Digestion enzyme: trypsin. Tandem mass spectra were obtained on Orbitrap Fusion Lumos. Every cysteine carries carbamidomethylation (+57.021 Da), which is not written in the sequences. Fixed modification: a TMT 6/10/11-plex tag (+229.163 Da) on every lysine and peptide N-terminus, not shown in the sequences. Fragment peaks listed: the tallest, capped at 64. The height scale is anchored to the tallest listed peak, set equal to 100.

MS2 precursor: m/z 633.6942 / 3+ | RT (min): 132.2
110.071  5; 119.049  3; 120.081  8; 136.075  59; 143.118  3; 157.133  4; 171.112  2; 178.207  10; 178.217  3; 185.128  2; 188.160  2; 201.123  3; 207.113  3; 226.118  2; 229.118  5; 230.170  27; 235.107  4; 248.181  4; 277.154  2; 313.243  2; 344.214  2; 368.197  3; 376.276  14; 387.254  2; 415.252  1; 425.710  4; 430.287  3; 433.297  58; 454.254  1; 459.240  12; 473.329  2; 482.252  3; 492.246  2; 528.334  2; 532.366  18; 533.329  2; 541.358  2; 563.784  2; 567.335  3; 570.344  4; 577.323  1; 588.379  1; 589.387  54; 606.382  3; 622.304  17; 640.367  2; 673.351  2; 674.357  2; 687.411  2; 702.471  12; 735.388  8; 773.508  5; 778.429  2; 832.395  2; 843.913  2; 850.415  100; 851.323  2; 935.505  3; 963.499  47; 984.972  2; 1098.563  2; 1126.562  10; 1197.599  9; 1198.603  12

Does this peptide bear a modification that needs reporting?
No, none.

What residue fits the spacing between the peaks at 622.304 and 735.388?
The residue mass of leucine or isoleucine (L/I) is 113.084, which matches the gap of 113.084.

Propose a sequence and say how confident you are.
NDYLDIYAIGVGK (0.99)

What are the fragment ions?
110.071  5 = n/a; 119.049  3 = n/a; 120.081  8 = n/a; 136.075  59 = imm(Y); 143.118  3 = internal IG-CO; 157.133  4 = internal AI-CO; 171.112  2 = internal IG; 178.207  10 = n/a; 178.217  3 = n/a; 185.128  2 = internal AI; 188.160  2 = n/a; 201.123  3 = internal LD-CO; 207.113  3 = internal YA-CO; 226.118  2 = n/a; 229.118  5 = internal LD; 230.170  27 = intact tag; 235.107  4 = internal YA; 248.181  4 = n/a; 277.154  2 = internal YL; 313.243  2 = n/a; 344.214  2 = b1; 368.197  3 = n/a; 376.276  14 = y1; 387.254  2 = y6^2; 415.252  1 = n/a; 425.710  4 = n/a; 430.287  3 = n/a; 433.297  58 = y2; 454.254  1 = n/a; 459.240  12 = b2; 473.329  2 = n/a; 482.252  3 = n/a; 492.246  2 = n/a; 528.334  2 = n/a; 532.366  18 = y3; 533.329  2 = n/a; 541.358  2 = n/a; 563.784  2 = n/a; 567.335  3 = n/a; 570.344  4 = n/a; 577.323  1 = n/a; 588.379  1 = n/a; 589.387  54 = y4; 606.382  3 = n/a; 622.304  17 = b3; 640.367  2 = n/a; 673.351  2 = n/a; 674.357  2 = n/a; 687.411  2 = n/a; 702.471  12 = y5; 735.388  8 = b4; 773.508  5 = y6; 778.429  2 = y12^2; 832.395  2 = n/a; 843.913  2 = n/a; 850.415  100 = b5; 851.323  2 = n/a; 935.505  3 = a6; 963.499  47 = b6; 984.972  2 = n/a; 1098.563  2 = a7; 1126.562  10 = b7; 1197.599  9 = b8; 1198.603  12 = b8 M+1

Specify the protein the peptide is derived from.
Complement C2 (C2, A0ABI7YSI3), residues 616 to 628.

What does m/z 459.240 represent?
m/z 459.240 represents b2, namely the first 2 residues (ND), charge 1+.